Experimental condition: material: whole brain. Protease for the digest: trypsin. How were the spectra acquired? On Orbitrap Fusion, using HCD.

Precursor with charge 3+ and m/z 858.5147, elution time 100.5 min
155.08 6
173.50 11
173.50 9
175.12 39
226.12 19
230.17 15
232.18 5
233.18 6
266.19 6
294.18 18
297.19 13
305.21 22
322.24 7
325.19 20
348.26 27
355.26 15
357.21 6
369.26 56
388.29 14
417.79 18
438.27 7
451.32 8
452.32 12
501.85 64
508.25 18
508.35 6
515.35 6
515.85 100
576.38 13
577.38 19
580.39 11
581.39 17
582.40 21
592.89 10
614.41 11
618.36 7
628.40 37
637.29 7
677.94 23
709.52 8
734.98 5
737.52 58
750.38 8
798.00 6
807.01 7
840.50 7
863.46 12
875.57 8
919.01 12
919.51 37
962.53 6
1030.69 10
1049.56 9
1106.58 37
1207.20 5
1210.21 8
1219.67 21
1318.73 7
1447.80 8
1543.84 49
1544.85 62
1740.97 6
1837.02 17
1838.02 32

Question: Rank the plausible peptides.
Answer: [TMTpro]-K[TMTpro]PPVPGAVIGSVILEFADR
ID confidence: 0.99

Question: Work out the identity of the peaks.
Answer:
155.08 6 int(PG)
173.50 11 ?
173.50 9 ?
175.12 39 y1
226.12 19 int(PGA)
230.17 15 ?
232.18 5 ?
233.18 6 ?
266.19 6 ?
294.18 18 int(PPV)
297.19 13 ?
305.21 22 cleaved tag
322.24 7 ?
325.19 20 int(VPGA)
348.26 27 ?
355.26 15 ?
357.21 6 int(VIGS)
369.26 56 b1^2
388.29 14 ?
417.79 18 b2^2
438.27 7 int(PGAVI)
451.32 8 ?
452.32 12 ?
501.85 64 ?
508.25 18 y4
508.35 6 ?
515.35 6 ?
515.85 100 b4^2
576.38 13 ?
577.38 19 ?
580.39 11 ?
581.39 17 ?
582.40 21 ?
592.89 10 b6^2
614.41 11 ?
618.36 7 ?
628.40 37 b7^2
637.29 7 y5
677.94 23 b8^2
709.52 8 a1
734.98 5 ?
737.52 58 b1
750.38 8 y6
798.00 6 ?
807.01 7 ?
840.50 7 ?
863.46 12 y7
875.57 8 ?
919.01 12 y18^2
919.51 37 ?
962.53 6 y8
1030.69 10 b4
1049.56 9 y9
1106.58 37 y10
1207.20 5 ?
1210.21 8 ?
1219.67 21 y11
1318.73 7 y12
1447.80 8 ?
1543.84 49 y15
1544.85 62 y15 13C
1740.97 6 ?
1837.02 17 y18
1838.02 32 y18 13C